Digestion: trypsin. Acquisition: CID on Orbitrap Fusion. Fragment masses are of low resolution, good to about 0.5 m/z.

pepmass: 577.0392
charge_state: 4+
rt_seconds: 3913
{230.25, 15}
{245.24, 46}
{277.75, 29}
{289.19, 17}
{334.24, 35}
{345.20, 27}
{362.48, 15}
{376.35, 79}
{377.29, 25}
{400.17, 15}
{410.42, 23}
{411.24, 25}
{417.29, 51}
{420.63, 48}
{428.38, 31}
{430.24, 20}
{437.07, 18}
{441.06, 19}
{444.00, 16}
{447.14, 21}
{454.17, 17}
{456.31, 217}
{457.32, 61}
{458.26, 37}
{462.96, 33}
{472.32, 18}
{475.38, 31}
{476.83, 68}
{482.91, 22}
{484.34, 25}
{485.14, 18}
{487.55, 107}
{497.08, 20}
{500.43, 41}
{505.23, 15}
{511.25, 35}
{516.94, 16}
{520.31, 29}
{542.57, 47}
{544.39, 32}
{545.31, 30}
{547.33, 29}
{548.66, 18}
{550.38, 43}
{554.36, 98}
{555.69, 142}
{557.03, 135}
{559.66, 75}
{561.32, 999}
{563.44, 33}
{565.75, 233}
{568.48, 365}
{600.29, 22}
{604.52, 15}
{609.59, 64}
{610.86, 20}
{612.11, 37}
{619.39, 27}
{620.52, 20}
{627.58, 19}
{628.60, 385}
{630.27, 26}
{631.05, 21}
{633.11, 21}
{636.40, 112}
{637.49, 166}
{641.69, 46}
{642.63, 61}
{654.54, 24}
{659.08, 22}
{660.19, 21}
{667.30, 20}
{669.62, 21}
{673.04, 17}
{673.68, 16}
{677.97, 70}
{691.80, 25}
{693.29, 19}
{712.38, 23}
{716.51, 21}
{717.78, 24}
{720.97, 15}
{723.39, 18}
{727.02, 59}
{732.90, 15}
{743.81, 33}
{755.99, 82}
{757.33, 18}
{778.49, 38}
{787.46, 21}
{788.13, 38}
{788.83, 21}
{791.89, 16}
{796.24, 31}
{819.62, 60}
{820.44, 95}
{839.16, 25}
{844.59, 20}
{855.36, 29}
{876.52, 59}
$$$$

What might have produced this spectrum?
(tmt)-DGFRDFPAM(ox)VQELHQGGR
Confidence: 0.99
Runners-up: none

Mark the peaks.
417.29 = y4; 554.36 = y5; 345.20 = b1; 820.44 = b5; 568.48 = b8 2+

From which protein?
Lysosomal alpha-glucosidase (GAA, P10253), residues 419 to 436.

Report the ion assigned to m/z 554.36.
m/z 554.36: y5, the last 5 residues (HQGGR), charge 1+.

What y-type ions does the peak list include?
y4 and y5.